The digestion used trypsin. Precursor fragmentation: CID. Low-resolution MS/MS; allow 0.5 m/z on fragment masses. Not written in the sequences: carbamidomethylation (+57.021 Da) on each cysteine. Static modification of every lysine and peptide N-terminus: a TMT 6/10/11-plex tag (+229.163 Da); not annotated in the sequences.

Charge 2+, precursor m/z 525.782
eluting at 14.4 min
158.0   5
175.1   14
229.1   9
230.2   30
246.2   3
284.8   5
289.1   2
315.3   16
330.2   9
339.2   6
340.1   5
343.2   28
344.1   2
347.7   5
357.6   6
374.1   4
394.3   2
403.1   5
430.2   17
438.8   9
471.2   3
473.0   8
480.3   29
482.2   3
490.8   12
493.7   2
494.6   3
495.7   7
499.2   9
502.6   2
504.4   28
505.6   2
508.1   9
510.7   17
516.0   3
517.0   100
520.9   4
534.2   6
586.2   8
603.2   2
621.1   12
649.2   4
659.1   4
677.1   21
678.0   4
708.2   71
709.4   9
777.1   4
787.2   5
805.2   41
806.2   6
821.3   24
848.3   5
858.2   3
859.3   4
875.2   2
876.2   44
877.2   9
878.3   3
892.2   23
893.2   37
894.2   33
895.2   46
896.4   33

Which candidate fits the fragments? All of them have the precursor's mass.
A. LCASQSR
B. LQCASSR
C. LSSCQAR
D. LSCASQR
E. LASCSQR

Option C: LSSCQAR. Matches (b and y ions) = 4 for A, 5 for B, 12 for C, 6 for D and 4 for E.

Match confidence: 99%
Peak labels:
y1-NH3	158.0
y1	175.1
y2-NH3	229.1
a1	315.3
b1	343.2
y3	374.1
b2	430.2
b3-H2O	499.2
precursor-H2O++	517.0
y4	534.2
y5-H2O	603.2
y5	621.1
a4	649.2
b4-H2O	659.1
b4	677.1
b4 13C	678.0
y6	708.2
b5-H2O	787.2
b5	805.2
b5 13C	806.2
a6	848.3
b6-H2O	858.2
b6-NH3	859.3
b6	876.2
b6 13C	877.2